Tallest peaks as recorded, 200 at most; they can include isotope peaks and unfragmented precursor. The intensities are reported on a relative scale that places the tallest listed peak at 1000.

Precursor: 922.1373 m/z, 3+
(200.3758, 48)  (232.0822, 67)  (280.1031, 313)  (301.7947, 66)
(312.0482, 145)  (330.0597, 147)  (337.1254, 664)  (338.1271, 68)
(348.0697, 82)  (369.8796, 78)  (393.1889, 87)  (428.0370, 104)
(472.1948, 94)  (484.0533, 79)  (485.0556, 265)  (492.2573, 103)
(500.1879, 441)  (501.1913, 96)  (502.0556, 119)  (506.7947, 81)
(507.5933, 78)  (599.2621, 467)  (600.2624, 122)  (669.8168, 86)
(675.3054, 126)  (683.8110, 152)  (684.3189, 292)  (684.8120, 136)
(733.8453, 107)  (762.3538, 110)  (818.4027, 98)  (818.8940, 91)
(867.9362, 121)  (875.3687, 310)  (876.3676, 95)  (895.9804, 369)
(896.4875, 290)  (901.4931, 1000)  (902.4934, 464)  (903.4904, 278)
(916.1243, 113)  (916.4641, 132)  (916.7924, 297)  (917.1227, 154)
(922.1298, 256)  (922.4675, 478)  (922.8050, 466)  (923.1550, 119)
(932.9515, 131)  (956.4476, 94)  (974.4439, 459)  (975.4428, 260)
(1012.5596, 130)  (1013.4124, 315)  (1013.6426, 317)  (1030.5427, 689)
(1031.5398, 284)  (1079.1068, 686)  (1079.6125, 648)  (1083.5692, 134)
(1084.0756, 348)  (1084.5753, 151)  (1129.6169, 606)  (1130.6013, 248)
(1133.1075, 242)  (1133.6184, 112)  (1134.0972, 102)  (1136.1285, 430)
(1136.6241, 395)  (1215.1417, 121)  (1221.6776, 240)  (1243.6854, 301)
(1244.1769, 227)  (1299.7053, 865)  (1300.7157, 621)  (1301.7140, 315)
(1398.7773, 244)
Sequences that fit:
1. [+27.9949]-NHGYVFEVPSAHVGLVEPVALTGMGR - 0.40
Neutral mass: 2763.390 Da
Assignments: y9 901.4931 | y10 1030.5427 | y11 1129.6169 | y13 1299.7053 | y14 1398.7773 | y18^2 895.9804 | y21^2 1083.5692 | y22^2 1133.1075 | b2 280.1031 | b3 337.1254 | b4 500.1879 | b5 599.2621 | b7 875.3687 | b8 974.4439 | b12^2 683.8110 | b15^2 818.4027 | b16^2 867.9362 | b12-NH3^2 675.3054 | a4 472.1948 | p-H2O^3 916.1243 | p^3 922.1298 | PSAH internal 393.1889 | PSAHV internal 492.2573 | b3 iso1 338.1271 | b4 iso1 501.1913 | b5 iso1 600.2624 | b7 iso1 876.3676 | y18^2 iso1 896.4875 | y9 iso1 902.4934 | y9 iso2 903.4904 | p-H2O^3 iso1 916.4641 | p-H2O^3 iso2 916.7924 | p-H2O^3 iso3 917.1227 | p^3 iso1 922.4675 | p^3 iso2 922.8050 | b8 iso1 975.4428 | y10 iso1 1031.5398 | y22^2 iso1 1133.6184 | y13 iso1 1300.7157 | y13 iso2 1301.7140

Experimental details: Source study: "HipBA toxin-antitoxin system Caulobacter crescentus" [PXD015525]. This one is from Caulobacter vibrioides NA1000. Cells lysed by pressure disruption, TCA/acetone protein precipitation, Lys-C/trypsin digestion, SCX fractionation, Fe-IMAC phosphopeptide enrichment; nano-LC C18 reversed phase, Q Exactive data-dependent MS/MS, positive mode. Experimental condition: strain: NA1000; material: cells; genotype: wild type; time: exponential phase; medium: PYE; extract: SCX fraction, IMAC phosphopeptide enrichment. The proteins were cleaved with trypsin. Run on Q Exactive, fragmented with HCD.